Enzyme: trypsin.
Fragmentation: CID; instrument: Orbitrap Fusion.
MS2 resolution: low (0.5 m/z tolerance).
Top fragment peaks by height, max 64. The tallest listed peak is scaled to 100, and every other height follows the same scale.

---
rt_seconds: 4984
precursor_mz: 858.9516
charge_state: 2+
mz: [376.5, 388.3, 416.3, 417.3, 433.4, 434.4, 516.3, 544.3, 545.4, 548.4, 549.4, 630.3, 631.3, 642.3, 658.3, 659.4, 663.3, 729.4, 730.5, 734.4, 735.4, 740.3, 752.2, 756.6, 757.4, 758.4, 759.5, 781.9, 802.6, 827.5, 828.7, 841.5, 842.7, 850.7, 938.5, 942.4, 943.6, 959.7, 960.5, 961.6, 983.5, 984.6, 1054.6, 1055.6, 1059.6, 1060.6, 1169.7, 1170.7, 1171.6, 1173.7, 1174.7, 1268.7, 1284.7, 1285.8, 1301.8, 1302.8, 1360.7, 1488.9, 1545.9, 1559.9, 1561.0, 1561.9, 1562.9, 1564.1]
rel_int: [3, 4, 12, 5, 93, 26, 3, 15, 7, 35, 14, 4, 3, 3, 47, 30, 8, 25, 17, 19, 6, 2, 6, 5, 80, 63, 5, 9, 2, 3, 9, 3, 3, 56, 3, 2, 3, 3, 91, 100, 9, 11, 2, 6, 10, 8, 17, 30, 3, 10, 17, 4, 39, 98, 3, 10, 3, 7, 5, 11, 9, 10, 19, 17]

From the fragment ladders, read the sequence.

Precursor m/z 858.9516 at 2+ works out to 1715.889 Da neutral mass.

The y ladder begins at 19.018 (water plus a proton) and is read from the C-terminus:
y1 376.5: +357.5 = K(+229.16)
y2 433.4: +56.9 = G
y3 548.4: +115.0 = D
y4 663.3: +114.9 = D
y5 734.4: +71.1 = A
y7 960.5: +226.1 = a gap that may be E + P, or L/I + L/I (this step gives no order)
y8 1059.6: +99.1 = V
y9 1173.7: +114.1 = N
Gap between the last y ion and the whole peptide (MH+): 543.2 = a gap that may be Q + W, after taking off the terminal +229.16 (this step gives no order)

b-ion ladder, read starting at the N-terminus, from a single proton (1.007):
b1 416.3: +415.3 = W with the terminal +229.16
b2 544.3: +128.0 = Q
b3 658.3: +114.0 = N
b4 757.4: +99.1 = V
b6 983.5: +226.1 = a gap that may be E + P, or L/I + L/I (this step gives no order)
b7 1054.6: +71.1 = A
b8 1169.7: +115.1 = D
b9 1284.7: +115.0 = D
Going from the last b ion to the whole peptide (MH+ minus water): 414.2 = a gap that may be G + K(+229.16) (this step gives no order)

Together the steps give (tmt)-WQNV[226.1]ADDGK(tmt), with each open stretch written as its mass.

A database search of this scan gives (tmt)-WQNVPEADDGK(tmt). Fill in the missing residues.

226.1: PE, 226.095 by calculation
The whole peptide comes to 1715.888 Da, against 1715.889 measured.

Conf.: confident, 99%
Peaks accounted for: y1 (376.5), a1 (388.3), b1 (416.3), b1+i (417.3), y2 (433.4), y2+i (434.4), a2 (516.3), b2 (544.3), b2+i (545.4), y3 (548.4), y3+i (549.4), a3 (630.3), y10-18^2 (642.3), b3 (658.3), y4 (663.3), a4 (729.4), y5 (734.4), y5+i (735.4), b4-17 (740.3), b4 (757.4), y7-17 (943.6), y7 (960.5), b6 (983.5), b7 (1054.6), y8 (1059.6), y8+i (1060.6), b8 (1169.7), y9 (1173.7), b9 (1284.7)